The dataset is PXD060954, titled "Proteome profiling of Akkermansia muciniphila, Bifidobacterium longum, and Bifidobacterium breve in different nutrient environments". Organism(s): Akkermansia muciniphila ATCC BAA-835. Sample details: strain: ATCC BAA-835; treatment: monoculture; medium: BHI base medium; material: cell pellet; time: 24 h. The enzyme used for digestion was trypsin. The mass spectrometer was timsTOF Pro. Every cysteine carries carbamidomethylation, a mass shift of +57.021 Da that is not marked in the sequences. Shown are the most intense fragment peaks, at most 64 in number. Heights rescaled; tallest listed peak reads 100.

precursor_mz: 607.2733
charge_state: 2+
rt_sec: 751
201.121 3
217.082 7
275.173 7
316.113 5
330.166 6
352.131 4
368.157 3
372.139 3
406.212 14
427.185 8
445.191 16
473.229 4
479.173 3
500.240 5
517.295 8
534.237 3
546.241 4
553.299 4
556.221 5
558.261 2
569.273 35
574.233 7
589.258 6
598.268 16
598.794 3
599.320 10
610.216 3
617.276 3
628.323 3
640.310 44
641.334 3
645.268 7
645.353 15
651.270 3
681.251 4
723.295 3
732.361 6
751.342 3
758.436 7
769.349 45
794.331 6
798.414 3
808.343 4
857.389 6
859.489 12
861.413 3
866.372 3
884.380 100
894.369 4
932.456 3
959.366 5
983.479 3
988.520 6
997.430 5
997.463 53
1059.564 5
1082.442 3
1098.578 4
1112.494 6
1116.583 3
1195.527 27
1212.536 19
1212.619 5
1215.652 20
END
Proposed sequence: TDIDEAYMAGK [0.99]
Formula: C51H80N12O20S; Calculated monoisotopic mass: 1212.5333 Da; Precursor mass error: -1.0 ppm; Protein: Pyrophosphate--fructose 6-phosphate 1-phosphotransferase (pfp, B2UM45)
Explained peaks:
- 275.17: y3
- 406.21: y4
- 569.27: y5
- 640.31: y6
- 769.35: y7
- 884.38: y8
- 997.46: y9
- 1112.49: y10
- 217.08: b2
- 330.17: b3
- 445.19: b4
- 574.23: b5
- 645.27: b6
- 808.34: b7
- 751.34: y7-H2O
- 866.37: y8-H2O
- 427.19: b4-H2O
- 556.22: b5-H2O
- 546.24: a5
- 617.28: a6
- 598.27: precursor-H2O++
- 316.11: int. DEA
- 479.17: int. DEAY